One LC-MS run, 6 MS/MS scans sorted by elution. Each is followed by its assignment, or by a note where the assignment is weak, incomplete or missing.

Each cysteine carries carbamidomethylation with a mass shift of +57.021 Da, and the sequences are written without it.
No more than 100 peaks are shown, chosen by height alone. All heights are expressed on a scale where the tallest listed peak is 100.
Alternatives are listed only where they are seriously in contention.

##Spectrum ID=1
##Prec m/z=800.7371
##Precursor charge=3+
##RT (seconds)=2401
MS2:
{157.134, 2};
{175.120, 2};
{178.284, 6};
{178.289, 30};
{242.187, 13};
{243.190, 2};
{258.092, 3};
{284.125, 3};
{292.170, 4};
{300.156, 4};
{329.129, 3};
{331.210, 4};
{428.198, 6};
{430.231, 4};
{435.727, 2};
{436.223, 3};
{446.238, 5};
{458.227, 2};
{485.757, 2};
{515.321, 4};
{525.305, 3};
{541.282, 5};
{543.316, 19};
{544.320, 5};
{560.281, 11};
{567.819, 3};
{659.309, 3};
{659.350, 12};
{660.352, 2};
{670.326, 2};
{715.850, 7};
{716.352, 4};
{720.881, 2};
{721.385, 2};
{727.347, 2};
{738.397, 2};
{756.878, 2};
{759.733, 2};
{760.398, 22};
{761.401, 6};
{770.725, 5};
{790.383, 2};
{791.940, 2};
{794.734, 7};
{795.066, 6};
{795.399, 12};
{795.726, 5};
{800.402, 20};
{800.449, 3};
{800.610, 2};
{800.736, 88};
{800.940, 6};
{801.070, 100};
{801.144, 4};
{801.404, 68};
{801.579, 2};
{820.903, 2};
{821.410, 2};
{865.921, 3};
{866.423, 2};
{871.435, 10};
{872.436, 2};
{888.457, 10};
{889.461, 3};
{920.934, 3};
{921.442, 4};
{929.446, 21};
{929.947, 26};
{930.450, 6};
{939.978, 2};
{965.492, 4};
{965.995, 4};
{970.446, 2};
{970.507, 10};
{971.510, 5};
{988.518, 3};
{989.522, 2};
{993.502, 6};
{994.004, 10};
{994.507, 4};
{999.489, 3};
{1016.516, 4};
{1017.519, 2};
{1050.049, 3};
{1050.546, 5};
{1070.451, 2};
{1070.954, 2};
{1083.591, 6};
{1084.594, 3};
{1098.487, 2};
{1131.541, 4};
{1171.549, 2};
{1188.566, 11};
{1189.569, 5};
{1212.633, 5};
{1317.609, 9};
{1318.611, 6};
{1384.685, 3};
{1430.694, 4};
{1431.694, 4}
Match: LKDSVPCAVIEGDQQTVND[Methyl]AAR [60%]; alternatively LKDSVPCAVIEGDQQTVNDAAR[Methyl] [20%]
Matched peaks for the first candidate:
* 175.120 = y1+
* 446.238 = y4+
* 560.281 = y5+
* 659.350 = y6+
* 760.398 = y7+
* 888.457 = y8+
* 1016.516 = y9+
* 1131.541 = y10+
* 1188.566 = y11+
* 1317.609 = y12+
* 659.309 = y12++
* 1430.694 = y13+
* 715.850 = y13++
* 929.446 = y17++
* 242.187 = b2+
* 543.316 = b5+
* 871.435 = b8+
* 436.223 = b8++
* 970.507 = b9+
* 485.757 = b9++
* 1083.591 = b10+
* 1212.633 = b11+
* 1384.685 = b13+
* 756.878 = b14++
* 820.903 = b15++
* 435.727 = y8-H2O++
* 999.489 = y9-NH3+
* 1171.549 = y11-NH3+
* 920.934 = y17-NH3++
* 525.305 = b5-H2O+
* 515.321 = a5+
* 794.734 = parent-H2O+++
* 800.736 = parent+++
* 258.092 = PC internal
* 300.156 = IEG internal
* 329.129 = PCA internal
* 428.198 = VPCA internal
* 430.231 = KDSV internal
* 541.282 = PCAVI internal
* 670.326 = PCAVIE internal
* 243.190 = b2+ isotope
* 544.320 = b5+ isotope
* 660.352 = y6+ isotope
* 716.352 = y13++ isotope
* 761.401 = y7+ isotope
* 795.066 = parent-H2O+++ isotope
* 795.399 = parent-H2O+++ 2nd isotope
* 795.726 = parent-H2O+++ 3rd isotope
* 801.070 = parent+++ isotope
* 801.404 = parent+++ 2nd isotope
* 821.410 = b15++ isotope
* 872.436 = b8+ isotope
* 889.461 = y8+ isotope
* 921.442 = y17-NH3++ isotope
* 929.947 = y17++ isotope
* 930.450 = y17++ 2nd isotope
* 971.510 = b9+ isotope
* 1017.519 = y9+ isotope
* 1084.594 = b10+ isotope
* 1189.569 = y11+ isotope
* 1318.611 = y12+ isotope
* 1431.694 = y13+ isotope

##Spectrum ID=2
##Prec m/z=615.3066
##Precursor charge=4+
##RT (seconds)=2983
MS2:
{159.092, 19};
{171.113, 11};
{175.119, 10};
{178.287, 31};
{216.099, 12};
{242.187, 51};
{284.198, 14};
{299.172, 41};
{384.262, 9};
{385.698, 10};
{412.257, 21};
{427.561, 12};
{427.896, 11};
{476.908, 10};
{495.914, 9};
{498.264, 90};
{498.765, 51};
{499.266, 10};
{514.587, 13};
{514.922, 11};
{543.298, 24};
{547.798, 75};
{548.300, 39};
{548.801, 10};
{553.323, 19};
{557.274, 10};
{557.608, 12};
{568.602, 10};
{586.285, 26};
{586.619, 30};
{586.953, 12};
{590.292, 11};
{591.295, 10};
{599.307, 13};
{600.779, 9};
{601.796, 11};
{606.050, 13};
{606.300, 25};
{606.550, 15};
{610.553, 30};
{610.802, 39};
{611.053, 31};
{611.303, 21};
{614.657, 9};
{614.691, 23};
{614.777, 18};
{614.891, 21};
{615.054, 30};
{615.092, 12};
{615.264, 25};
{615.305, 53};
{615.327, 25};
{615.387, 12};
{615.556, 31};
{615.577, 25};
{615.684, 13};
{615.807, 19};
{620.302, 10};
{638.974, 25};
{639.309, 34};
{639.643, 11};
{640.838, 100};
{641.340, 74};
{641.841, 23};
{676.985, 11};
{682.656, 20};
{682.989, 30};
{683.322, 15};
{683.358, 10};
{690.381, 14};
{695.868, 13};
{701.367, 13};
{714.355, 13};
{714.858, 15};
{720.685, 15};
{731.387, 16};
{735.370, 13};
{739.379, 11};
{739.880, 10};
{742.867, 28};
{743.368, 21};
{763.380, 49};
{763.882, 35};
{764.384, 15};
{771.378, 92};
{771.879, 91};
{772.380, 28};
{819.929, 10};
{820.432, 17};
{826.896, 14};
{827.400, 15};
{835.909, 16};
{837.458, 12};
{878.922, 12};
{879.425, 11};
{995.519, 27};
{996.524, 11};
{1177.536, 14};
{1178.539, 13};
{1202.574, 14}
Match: IGQLMGTSQGGM[Oxidation]WVGTFHGLAHR via the M+1 peak [99%]
Formula: C107H165N33O30S2 | Theoretical neutral mass: 2456.1842 Da
Matched peaks:
* 175.119 = y1+
* 553.323 = y5+
* 690.381 = y6+
* 837.458 = y7+
* 995.519 = y9+
* 498.264 = y9++
* 547.798 = y10++
* 640.838 = y11++
* 427.561 = y11+++
* 714.355 = y12++
* 742.867 = y13++
* 771.378 = y14++
* 514.587 = y14+++
* 557.274 = y15+++
* 878.922 = y16++
* 586.285 = y16+++
* 638.974 = y18+++
* 682.656 = y19+++
* 171.113 = b2+
* 299.172 = b3+
* 412.257 = b4+
* 543.298 = b5+
* 701.367 = b7+
* 1177.536 = b12+
* 820.432 = y7-NH3+
* 739.379 = y14-CH4SO++
* 826.896 = y15-NH3++
* 683.358 = b7-H2O+
* 384.262 = a4+
* 610.553 = parent-H2O++++
* 610.802 = parent-NH3++++
* 615.054 = parent++++
* 216.099 = SQ internal
* 159.092 = immonium W
* 427.896 = y11+++ isotope
* 498.765 = y9++ isotope
* 499.266 = y9++ 2nd isotope
* 514.922 = y14+++ isotope
* 548.300 = y10++ isotope
* 548.801 = y10++ 2nd isotope
* 557.608 = y15+++ isotope
* 586.619 = y16+++ isotope
* 586.953 = y16+++ 2nd isotope
* 611.053 = parent-NH3++++ isotope
* 611.303 = parent-NH3++++ 2nd isotope
* 615.305 = parent++++ isotope
* 615.556 = parent++++ 2nd isotope
* 615.807 = parent++++ 3rd isotope
* 639.309 = y18+++ isotope
* 639.643 = y18+++ 2nd isotope
* 641.340 = y11++ isotope
* 641.841 = y11++ 2nd isotope
* 682.989 = y19+++ isotope
* 683.322 = y19+++ 2nd isotope
* 714.858 = y12++ isotope
* 739.880 = y14-CH4SO++ isotope
* 743.368 = y13++ isotope
* 771.879 = y14++ isotope
* 772.380 = y14++ 2nd isotope
* 827.400 = y15-NH3++ isotope
* 879.425 = y16++ isotope
* 996.524 = y9+ isotope
* 1178.539 = b12+ isotope

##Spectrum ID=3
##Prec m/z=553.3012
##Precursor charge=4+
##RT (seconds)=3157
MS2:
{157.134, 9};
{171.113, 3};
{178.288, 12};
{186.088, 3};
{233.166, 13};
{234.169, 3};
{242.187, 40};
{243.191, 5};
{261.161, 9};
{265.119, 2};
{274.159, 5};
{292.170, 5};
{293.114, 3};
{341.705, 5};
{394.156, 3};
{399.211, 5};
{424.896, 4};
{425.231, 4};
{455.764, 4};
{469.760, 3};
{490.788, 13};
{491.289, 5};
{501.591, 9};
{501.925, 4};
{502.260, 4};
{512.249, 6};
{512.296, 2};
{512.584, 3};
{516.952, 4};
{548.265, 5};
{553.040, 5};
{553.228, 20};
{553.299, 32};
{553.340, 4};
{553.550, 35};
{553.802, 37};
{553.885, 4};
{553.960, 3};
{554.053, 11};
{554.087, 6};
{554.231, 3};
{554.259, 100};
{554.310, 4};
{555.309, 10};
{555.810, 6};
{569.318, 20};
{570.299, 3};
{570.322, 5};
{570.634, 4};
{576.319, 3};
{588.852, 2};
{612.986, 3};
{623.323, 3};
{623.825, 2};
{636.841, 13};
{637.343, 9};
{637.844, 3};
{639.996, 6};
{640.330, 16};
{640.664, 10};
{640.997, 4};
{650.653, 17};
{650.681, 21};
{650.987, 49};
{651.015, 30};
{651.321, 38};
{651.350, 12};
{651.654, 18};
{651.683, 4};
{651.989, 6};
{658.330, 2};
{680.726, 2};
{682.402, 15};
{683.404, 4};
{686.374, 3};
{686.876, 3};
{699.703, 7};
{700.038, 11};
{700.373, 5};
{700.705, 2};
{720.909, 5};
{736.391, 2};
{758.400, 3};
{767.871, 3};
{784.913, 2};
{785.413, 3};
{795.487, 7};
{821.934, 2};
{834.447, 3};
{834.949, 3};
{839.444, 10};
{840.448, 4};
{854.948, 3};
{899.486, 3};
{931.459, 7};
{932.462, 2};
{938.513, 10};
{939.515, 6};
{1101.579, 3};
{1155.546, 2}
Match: LFLGHGAE[Methyl]VYEGQIIGIHSR [90%]
Formula: C101H156N28O28 | Theoretical neutral mass: 2209.1644 Da
Matched peaks:
* 399.211 = y3+
* 512.296 = y4+
* 569.318 = y5+
* 682.402 = y6+
* 341.705 = y6++
* 795.487 = y7+
* 490.788 = y9++
* 555.309 = y10++
* 636.841 = y11++
* 424.896 = y11+++
* 686.374 = y12++
* 821.934 = y15++
* 612.986 = y17+++
* 650.681 = y18+++
* 699.703 = y19+++
* 261.161 = b2+
* 839.444 = b8+
* 938.513 = b9+
* 469.760 = b9++
* 1101.579 = b10+
* 784.913 = y14-NH3++
* 233.166 = a2+
* 553.299 = parent++++
* 234.169 = a2+ isotope
* 425.231 = y11+++ isotope
* 491.289 = y9++ isotope
* 553.550 = parent++++ isotope
* 553.802 = parent++++ 2nd isotope
* 554.053 = parent++++ 3rd isotope
* 555.810 = y10++ isotope
* 570.322 = y5+ isotope
* 637.343 = y11++ isotope
* 637.844 = y11++ 2nd isotope
* 651.015 = y18+++ isotope
* 651.350 = y18+++ 2nd isotope
* 651.683 = y18+++ 3rd isotope
* 683.404 = y6+ isotope
* 686.876 = y12++ isotope
* 700.038 = y19+++ isotope
* 700.373 = y19+++ 2nd isotope
* 700.705 = y19+++ 3rd isotope
* 785.413 = y14-NH3++ isotope
* 840.448 = b8+ isotope
* 939.515 = b9+ isotope

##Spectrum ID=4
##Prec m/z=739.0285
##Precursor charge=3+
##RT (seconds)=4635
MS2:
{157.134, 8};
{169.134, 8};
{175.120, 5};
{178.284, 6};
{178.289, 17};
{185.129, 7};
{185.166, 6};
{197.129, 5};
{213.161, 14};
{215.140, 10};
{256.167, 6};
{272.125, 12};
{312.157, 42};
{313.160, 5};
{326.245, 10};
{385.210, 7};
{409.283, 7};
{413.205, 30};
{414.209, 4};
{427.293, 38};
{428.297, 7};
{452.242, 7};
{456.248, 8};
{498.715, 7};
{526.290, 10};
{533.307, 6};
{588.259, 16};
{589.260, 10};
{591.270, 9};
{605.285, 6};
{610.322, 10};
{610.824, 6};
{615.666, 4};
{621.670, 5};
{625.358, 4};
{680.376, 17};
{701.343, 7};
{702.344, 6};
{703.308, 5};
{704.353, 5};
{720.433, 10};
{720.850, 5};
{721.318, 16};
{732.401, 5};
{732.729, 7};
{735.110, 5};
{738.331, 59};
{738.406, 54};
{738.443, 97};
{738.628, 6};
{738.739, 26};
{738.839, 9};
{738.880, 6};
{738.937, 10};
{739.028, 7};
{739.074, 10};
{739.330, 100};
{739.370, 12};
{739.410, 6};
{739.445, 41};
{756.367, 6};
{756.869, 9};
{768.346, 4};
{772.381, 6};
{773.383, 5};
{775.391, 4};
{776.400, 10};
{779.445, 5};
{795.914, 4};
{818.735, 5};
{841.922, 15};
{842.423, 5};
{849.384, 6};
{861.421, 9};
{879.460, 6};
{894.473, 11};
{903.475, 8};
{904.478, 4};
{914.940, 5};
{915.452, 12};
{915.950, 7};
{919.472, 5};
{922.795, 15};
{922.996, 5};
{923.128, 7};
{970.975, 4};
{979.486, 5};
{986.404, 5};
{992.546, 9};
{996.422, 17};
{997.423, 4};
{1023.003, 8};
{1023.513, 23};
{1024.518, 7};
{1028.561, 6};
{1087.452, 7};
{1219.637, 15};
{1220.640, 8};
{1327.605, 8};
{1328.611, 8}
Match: GDVLADGPSTDLGELAVGQNMR [40%]
Matched peaks:
* 175.120 = y1+
* 605.285 = y5+
* 704.353 = y6+
* 775.391 = y7+
* 272.125 = b3+
* 385.210 = b4+
* 456.248 = b5+
* 1327.605 = b14+
* 588.259 = y5-NH3+
* 739.028 = parent+++
* 589.260 = y5-NH3+ isotope
* 1328.611 = b14+ isotope

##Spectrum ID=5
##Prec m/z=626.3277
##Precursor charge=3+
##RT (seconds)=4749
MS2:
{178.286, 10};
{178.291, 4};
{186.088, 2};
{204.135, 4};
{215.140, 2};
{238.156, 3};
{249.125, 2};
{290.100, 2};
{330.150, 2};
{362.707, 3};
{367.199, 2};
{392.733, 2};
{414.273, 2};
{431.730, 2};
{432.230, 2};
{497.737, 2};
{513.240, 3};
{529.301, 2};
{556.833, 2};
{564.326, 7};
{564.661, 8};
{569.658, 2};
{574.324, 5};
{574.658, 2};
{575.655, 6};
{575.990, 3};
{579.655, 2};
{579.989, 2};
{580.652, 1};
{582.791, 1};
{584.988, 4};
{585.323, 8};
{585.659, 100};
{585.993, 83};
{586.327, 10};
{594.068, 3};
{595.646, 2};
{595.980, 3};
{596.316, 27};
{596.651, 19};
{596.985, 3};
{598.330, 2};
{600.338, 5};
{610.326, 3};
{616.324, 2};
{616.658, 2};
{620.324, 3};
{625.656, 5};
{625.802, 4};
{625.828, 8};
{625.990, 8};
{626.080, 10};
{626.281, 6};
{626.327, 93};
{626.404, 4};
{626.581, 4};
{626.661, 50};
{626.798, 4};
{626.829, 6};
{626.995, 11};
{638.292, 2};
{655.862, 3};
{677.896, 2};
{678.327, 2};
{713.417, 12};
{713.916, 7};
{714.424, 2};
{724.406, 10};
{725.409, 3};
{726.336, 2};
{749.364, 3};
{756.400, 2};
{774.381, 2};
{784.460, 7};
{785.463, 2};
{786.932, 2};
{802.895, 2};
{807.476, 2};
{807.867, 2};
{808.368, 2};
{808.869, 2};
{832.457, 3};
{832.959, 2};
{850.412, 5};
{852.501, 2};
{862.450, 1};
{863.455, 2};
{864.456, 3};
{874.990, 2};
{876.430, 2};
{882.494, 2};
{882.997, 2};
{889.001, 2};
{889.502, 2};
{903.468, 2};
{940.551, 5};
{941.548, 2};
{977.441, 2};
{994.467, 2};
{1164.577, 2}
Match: NAEFLQAYGVAIADGPLK [90%]
Formula: C86H133N21O26 | Theoretical neutral mass: 1875.9731 Da
Matched peaks:
* 414.273 = y4+
* 529.301 = y5+
* 600.338 = y6+
* 713.417 = y7+
* 784.460 = y8+
* 392.733 = y8++
* 940.551 = y10+
* 186.088 = b2+
* 774.381 = b7+
* 994.467 = b9+
* 1164.577 = b11+
* 977.441 = b9-NH3+
* 714.424 = y7+ isotope
* 785.463 = y8+ isotope
* 941.548 = y10+ isotope

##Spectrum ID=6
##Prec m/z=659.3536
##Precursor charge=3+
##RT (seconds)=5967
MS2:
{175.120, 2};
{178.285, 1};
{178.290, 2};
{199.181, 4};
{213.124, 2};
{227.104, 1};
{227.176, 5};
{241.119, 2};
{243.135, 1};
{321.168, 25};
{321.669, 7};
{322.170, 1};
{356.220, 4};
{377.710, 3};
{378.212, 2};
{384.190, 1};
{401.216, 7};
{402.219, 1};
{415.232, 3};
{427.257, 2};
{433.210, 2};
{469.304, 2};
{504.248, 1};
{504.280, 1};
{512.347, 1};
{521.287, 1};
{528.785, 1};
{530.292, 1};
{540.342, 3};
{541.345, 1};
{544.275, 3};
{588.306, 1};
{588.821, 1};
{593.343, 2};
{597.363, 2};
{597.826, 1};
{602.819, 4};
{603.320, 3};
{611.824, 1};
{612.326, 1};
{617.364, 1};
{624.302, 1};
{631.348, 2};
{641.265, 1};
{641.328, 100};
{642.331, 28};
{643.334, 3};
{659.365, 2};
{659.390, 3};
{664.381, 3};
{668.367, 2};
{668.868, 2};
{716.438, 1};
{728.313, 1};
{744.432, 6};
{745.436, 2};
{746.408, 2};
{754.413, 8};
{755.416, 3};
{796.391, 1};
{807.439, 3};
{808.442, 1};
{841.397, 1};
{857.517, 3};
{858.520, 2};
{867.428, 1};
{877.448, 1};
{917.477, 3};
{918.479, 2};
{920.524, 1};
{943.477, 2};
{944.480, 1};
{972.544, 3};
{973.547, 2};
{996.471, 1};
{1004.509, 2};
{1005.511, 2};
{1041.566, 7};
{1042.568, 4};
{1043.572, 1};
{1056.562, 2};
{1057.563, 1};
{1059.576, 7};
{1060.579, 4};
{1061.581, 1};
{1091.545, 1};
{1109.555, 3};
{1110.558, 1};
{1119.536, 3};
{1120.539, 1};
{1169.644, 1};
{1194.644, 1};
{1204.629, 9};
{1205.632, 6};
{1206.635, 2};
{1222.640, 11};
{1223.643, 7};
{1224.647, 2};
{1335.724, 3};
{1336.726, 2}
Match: ILELAGFLDSYIPE[Methyl]PER [85%]
Formula: C92H142N20O28 | Theoretical neutral mass: 1975.0302 Da
Matched peaks:
* 175.120 = y1+
* 401.216 = y3+
* 544.275 = y4+
* 641.328 = y5+
* 321.168 = y5++
* 754.413 = y6+
* 377.710 = y6++
* 917.477 = y7+
* 1004.509 = y8+
* 1119.536 = y9+
* 227.176 = b2+
* 356.220 = b3+
* 469.304 = b4+
* 540.342 = b5+
* 597.363 = b6+
* 744.432 = b7+
* 857.517 = b8+
* 972.544 = b9+
* 1059.576 = b10+
* 1222.640 = b11+
* 1335.724 = b12+
* 384.190 = y3-NH3+
* 624.302 = y5-NH3+
* 1041.566 = b10-H2O+
* 1204.629 = b11-H2O+
* 199.181 = a2+
* 512.347 = a5+
* 716.438 = a7+
* 1194.644 = a11+
* 213.124 = PE[Methyl]-CO internal
* 227.104 = PE internal
* 241.119 = PE[Methyl] internal
* 243.135 = LE internal
* 427.257 = LELA internal
* 433.210 = GFLD internal
* 321.669 = y5++ isotope
* 322.170 = y5++ 2nd isotope
* 378.212 = y6++ isotope
* 402.219 = y3+ isotope
* 541.345 = b5+ isotope
* 642.331 = y5+ isotope
* 643.334 = y5+ 2nd isotope
* 745.436 = b7+ isotope
* 755.416 = y6+ isotope
* 858.520 = b8+ isotope
* 918.479 = y7+ isotope
* 973.547 = b9+ isotope
* 1005.511 = y8+ isotope
* 1042.568 = b10-H2O+ isotope
* 1043.572 = b10-H2O+ 2nd isotope
* 1060.579 = b10+ isotope
* 1061.581 = b10+ 2nd isotope
* 1120.539 = y9+ isotope
* 1205.632 = b11-H2O+ isotope
* 1206.635 = b11-H2O+ 2nd isotope
* 1223.643 = b11+ isotope
* 1224.647 = b11+ 2nd isotope
* 1336.726 = b12+ isotope

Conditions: The sample under study is from Escherichia coli. Recorded for this sample: fraction: peptide SEC fraction 8. The proteins underwent trypsin digestion. Tandem mass spectra were obtained on Orbitrap Fusion Lumos by means of HCD fragmentation.